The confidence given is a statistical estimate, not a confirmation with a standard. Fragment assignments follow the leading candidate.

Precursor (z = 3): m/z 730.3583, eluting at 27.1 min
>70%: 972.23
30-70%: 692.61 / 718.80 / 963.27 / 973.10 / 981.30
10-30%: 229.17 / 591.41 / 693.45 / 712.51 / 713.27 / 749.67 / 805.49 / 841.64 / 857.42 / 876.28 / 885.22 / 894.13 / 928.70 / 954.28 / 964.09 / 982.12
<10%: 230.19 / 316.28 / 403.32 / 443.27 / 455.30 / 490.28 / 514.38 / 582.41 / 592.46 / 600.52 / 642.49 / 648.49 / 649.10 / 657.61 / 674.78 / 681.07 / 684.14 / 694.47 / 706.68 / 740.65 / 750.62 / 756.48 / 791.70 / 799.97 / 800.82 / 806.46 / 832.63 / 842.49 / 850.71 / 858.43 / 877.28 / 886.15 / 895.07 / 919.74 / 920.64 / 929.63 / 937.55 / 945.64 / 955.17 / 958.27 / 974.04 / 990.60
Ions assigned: 972.23 = b22-H2O²⁺, 981.30 = b22²⁺, 692.61 = y7 or b16²⁺, 229.17 = y2, 954.28 = b11, 885.22 = b20-H2O²⁺, 749.67 = b17²⁺, 841.64 = b19-H2O²⁺, 857.42 = b10, 805.49 = y8, 876.28 = y9, 894.13 = b20²⁺, 591.41 = y6, 928.70 = b21-H2O²⁺, 799.97 = b18²⁺, 642.49 = b8, 955.17 = b11 iso1, 756.48 = b9, 806.46 = y8 iso1, 490.28 = y5, 316.28 = y3, 877.28 = y9 iso1, 514.38 = b7, 403.32 = y4, 592.46 = y6 iso1, 990.60 = y10, 443.27 = b6
Call: AAAASAAQNTPSGTNALTTSSSPL
Probability: 99%
Chemical formula: C89H149N27O37; Calculated mass: 2188.0608 Da; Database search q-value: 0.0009; Source protein: CUGBP Elav-like family member 1 (CELF1, Q92879); Residues: 268-291; Stretches of unproven order: A1-A6, S12-T14, P23-L24

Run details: Organism: Homo sapiens. Sample conditions: strain: MCF-10A; material: cells, GFP-CELF1 immunoprecipitate gel band; genotype: overexpression of GFP-tagged wild-type CELF1; extract: chymotrypsin digest. Protease for the digest: chymotrypsin. MS2 spectra: CID, acquired on Orbitrap Fusion Lumos. Low-resolution MS/MS; allow 0.5 m/z on fragment masses.